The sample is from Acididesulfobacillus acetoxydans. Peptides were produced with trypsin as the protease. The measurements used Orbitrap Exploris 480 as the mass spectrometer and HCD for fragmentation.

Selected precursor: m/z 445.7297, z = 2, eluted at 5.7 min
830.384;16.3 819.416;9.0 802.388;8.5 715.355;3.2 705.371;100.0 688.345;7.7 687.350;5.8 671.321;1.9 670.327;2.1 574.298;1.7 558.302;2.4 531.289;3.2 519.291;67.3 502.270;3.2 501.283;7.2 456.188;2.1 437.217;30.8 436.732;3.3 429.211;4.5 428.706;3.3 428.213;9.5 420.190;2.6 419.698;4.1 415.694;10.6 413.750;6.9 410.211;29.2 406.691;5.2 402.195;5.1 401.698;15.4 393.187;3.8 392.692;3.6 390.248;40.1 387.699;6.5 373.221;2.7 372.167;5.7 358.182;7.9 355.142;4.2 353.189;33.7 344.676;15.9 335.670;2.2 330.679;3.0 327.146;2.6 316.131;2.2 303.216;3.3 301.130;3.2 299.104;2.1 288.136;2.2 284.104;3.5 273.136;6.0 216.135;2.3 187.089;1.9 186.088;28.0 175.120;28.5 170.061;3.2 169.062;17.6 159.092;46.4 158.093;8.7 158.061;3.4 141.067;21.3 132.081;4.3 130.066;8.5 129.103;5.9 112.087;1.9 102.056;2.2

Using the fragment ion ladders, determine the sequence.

For the precursor at m/z 445.7297 in charge state 2+, the neutral mass is 889.445 Da.

The y-ion series, read from the C-terminus, with a start of 19.018 (water plus a proton):
y1 175.120: +156.102 = R
y2 303.216: +128.096 = K
y3 390.248: +87.032 = S
y4 519.291: +129.043 = E
y5 705.371: +186.080 = W
y6 819.416: +114.045 = N
Last y -> MH+ (whole peptide): 71.04 = A

The b ladder begins at 1.007 (a proton) and is read from the N-terminus:
b2 186.088: +185.081 = a gap, perhaps A + N, or G + Q
b3 372.167: +186.079 = W

ANWESKR is the matched peptide, and its calculated mass is 889.441 Da.

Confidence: confident
Assigned peaks:
ion	m/z
y5	705.371
y4	519.291
imm W	159.092
y3	390.248
y5^2	353.189
parent-17^2	437.217
y6^2	410.211
y1	175.120
b2	186.088
b2-17	169.062
y5-17^2	344.676
y6-17^2	401.698
y6	819.416
a2	158.093
y6-17	802.388
y5-17	688.345
y4-18	501.283
int NW-28	273.136
b3	372.167
b3-17	355.142
y2	303.216
y4-17	502.270
int NW	301.130
y3-17	373.221
int SK	216.135
int WE	316.131
imm E	102.056
int WE-28	288.136
b2 iso1	187.089
imm R-17	112.087